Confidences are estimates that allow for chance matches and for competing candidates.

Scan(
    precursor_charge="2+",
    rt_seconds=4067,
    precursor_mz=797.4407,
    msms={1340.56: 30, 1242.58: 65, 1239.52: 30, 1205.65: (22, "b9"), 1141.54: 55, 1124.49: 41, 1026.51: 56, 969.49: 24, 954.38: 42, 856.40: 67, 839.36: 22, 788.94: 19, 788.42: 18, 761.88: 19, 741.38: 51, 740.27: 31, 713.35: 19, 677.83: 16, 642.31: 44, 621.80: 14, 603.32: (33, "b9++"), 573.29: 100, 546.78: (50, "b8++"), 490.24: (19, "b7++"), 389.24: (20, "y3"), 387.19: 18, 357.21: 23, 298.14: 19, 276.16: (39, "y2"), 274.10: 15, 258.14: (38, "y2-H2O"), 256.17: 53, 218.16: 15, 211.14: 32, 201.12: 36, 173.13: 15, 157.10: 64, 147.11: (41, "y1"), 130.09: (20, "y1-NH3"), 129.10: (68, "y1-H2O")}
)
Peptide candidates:
1) ELHRQWELLLEK (90%)
Modifications: none
Calculated monoisotopic mass: 1592.8675 Da
Mass error: -0.4 ppm
Protein: Spectrin alpha chain, non-erythrocytic 1 (Sptan1, P16546)
Location: 126-137
Peptide ends: one end was not made by the enzyme

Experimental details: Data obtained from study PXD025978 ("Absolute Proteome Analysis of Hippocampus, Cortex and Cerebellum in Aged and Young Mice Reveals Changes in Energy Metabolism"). Sample from Mus musculus. Sample conditions: strain: C57BL/10J; extract: SDS lysate, MED FASP LysC and trypsin digest. Digest: trypsin. Instrument and fragmentation method: Q Exactive HF, HCD.